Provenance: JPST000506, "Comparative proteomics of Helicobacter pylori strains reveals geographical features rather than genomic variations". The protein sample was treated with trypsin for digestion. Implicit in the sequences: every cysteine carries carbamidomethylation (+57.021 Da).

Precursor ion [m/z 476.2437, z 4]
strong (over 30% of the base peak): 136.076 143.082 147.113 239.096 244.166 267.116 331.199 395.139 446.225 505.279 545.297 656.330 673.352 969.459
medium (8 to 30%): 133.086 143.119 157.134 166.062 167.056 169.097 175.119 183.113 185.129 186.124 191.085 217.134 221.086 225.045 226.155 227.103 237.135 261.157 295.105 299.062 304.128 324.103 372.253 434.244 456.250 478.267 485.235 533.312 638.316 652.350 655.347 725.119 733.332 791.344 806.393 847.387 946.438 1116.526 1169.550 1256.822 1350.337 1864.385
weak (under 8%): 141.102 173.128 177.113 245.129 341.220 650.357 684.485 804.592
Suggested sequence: VHRQEGFDFIQVDSPK (0.99)
Molecular formula: C85H128N24O26
Precursor error: +1.3 ppm
Explained intensity: 44%
Cleavages seen: 9 of 15
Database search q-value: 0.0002
Measured neutral mass: 1900.946 Da
Identified fragments:
y_1 147.113
y_2-H2O 226.155
b_2 237.135
y_2 244.166
y_3 331.199
int(IQV) 341.220
y_4 446.225
int(IQVD) 456.250
b_8(2+) 485.235
y_5 545.297
y_6-H2O 655.347
y_6-NH3 656.330
y_6 673.352
b_8 969.459
b_9 1116.526